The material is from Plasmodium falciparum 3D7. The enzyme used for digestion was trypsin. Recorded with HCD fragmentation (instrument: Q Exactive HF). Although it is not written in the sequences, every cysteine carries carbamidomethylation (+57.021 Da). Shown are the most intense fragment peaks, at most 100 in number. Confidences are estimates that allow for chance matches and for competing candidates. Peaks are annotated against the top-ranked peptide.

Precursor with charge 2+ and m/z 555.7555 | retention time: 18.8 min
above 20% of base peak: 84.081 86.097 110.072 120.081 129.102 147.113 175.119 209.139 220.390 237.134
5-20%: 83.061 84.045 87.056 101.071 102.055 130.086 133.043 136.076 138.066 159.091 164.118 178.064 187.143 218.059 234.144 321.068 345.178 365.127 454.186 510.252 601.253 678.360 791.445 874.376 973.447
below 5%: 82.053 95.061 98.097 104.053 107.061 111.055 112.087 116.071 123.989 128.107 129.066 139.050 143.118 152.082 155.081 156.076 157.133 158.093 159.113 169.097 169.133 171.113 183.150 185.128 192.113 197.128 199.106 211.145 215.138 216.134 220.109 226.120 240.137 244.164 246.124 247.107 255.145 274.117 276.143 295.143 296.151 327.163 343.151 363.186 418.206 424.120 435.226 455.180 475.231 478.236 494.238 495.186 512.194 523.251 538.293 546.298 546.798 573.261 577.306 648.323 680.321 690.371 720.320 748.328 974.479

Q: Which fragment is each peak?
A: 147.11 [y1 +K], 234.14 [y2 +S], 363.19 [y3 +E], 510.25 [y4 +F], 874.38 [y7 +GCF], 973.45 [y8 +V], 237.13 [b2 +HV], 454.19 [b4 +GC], 601.25 [b5 +F], 748.33 [b6 +F], 129.10 [y1-18], 130.09 [y1-17], 216.13 [y2-18], 345.18 [y3-18], 276.14 [b3-18], 209.14 [a2], 573.26 [a5], 365.13 [internal GCF], 512.19 [internal GCFF], 84.05 [immonium E-18], 84.08 [immonium K-17], 102.06 [immonium E], 110.07 [immonium H], 120.08 [immonium F], 133.04 [immonium C(cam)]

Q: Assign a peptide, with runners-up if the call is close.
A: HVGCFFESK
Conf.: high

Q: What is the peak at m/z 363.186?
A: The peak at m/z 363.186 is assigned to y3, which represents the last 3 residues (ESK), charge 1+.

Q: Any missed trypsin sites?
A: No missed sites.

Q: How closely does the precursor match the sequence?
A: The theoretical m/z is 555.7555, which gives an error of 0.0 ppm.